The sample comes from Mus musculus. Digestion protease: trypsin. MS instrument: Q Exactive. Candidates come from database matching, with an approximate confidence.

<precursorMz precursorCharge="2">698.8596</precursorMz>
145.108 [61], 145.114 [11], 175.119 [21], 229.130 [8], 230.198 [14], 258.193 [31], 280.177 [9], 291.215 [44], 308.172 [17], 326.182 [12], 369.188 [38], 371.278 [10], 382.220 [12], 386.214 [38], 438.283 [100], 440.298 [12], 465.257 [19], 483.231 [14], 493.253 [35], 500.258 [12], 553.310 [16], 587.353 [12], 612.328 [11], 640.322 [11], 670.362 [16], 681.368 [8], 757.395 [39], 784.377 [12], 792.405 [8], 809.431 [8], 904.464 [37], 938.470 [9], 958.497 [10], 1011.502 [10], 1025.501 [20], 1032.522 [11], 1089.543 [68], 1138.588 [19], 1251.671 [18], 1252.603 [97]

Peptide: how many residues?
12 residues in total.

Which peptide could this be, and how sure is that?
[+144.1021]-YGQFSGLNPGGR
Certainty: very strong

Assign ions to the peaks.
145.108 intact tag
175.119 y1
280.177 a1
308.172 b1
369.188 y4-NH3
386.214 y4
465.257 a3
483.231 y5-NH3
493.253 b3
500.258 y5
612.328 a4
640.322 b4
670.362 y7
757.395 y8
784.377 b6
904.464 y9
1011.502 b8
1032.522 y10
1089.543 y11

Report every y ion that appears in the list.
y1, y4, y5, y7, y8, y9, y10 and y11.